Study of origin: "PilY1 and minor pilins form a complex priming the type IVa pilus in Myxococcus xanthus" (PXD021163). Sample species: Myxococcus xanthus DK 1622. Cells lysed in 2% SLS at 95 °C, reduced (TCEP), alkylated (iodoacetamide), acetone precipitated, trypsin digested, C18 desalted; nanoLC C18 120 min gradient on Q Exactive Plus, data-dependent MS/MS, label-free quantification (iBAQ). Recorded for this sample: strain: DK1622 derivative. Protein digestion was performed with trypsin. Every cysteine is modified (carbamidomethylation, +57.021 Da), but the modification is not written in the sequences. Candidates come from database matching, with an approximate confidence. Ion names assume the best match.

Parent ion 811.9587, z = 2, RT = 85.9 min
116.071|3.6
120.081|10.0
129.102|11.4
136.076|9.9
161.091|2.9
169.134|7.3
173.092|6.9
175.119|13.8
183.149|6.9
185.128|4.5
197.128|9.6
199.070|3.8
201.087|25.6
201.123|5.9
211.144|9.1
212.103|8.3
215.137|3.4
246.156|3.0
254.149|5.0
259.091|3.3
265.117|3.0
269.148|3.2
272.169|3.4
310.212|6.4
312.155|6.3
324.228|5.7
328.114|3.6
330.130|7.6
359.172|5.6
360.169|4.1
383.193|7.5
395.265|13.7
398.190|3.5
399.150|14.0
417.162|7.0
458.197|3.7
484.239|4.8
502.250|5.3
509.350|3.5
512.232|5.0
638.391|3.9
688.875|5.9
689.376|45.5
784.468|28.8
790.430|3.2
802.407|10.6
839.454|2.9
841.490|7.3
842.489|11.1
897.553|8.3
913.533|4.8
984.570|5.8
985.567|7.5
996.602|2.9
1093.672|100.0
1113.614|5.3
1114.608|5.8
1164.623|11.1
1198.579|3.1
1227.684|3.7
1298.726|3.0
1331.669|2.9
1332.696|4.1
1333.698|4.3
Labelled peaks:
ion	m/z
y1	175.12
y2	246.16
y8	784.47
y9	897.55
y11	1093.67
b2	201.09
b3	330.13
b4	417.16
b8	839.45
y13-H2O^2+	638.39
b4-H2O	399.15
b5-H2O	512.23
a2	173.09
internal PV-CO	169.13
internal LP-CO	183.15
internal LA	185.13
internal PV	197.13
internal SL	201.12
internal LP	211.14
internal EE	259.09
internal LPV	310.21
internal LPL	324.23
internal LPLA	395.27
Call: AEESLPVLPLAVTGAR, 0.99
PTMs: none
Calculated monoisotopic mass: 1621.9039 Da
Mass error: -0.7 ppm
Intensity explained: 53%
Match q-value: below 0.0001
Protein match: Response regulator/GGDEF domain protein (MXAN_7362, Q1CVV3)
Position in protein: 327-342
Species: Myxococcus xanthus
Measured neutral mass: 1621.903 Da